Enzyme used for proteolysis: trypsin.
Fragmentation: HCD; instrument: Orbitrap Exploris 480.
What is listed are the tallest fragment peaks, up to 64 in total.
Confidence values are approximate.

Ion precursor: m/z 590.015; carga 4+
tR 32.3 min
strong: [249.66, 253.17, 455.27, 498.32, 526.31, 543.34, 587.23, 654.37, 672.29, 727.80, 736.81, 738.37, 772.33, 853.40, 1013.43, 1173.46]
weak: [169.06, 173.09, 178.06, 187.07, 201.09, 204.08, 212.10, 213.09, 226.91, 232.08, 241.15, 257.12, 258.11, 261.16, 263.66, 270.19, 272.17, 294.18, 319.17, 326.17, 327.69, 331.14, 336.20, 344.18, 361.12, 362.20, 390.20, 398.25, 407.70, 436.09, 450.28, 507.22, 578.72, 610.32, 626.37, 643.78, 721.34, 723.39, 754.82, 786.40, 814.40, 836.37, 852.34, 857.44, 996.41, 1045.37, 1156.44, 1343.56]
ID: LRQGAQC(cam)AEGLC(cam)C(cam)DQC(cam)RFK (confidence 0.99)
Modified residues: carbamidomethylation on C7, carbamidomethylation on C12, carbamidomethylation on C13 and carbamidomethylation on C16
Bond coverage: 16 of 18
What each peak is:
int(EG-H2O): 169.06
int(AE-CO): 173.09
int(EG): 187.07
int(AE): 201.09
int(C(cam)A-CO): 204.08
int(C(cam)A): 232.08
b2-NH3: 253.17
int(QGA): 257.12
int(AEG): 258.11
b5^2+: 263.66
b2: 270.19
y2: 294.18
b6-NH3^2+: 319.17
b6^2+: 327.69
int(GLC(cam)): 331.14
int(C(cam)AE): 361.12
b3: 398.25
b7^2+: 407.70
int(C(cam)C(cam)D): 436.09
y3: 450.28
b4: 455.27
a5: 498.32
y7^2+: 507.22
b5: 526.31
y8-NH3^2+: 578.72
y8^2+: 587.23
y4: 610.32
a6: 626.37
y9^2+: 643.78
b6: 654.37
y10^2+: 672.29
y5-NH3: 721.34
y11-H2O^2+: 727.80
y11^2+: 736.81
y5: 738.37
y12^2+: 772.33
a7: 786.40
b7: 814.40
y6-NH3: 836.37
y13^2+: 852.34
y6: 853.40
y7-NH3: 996.41
y7: 1013.43
y8-NH3: 1156.44
y8: 1173.46
y10: 1343.56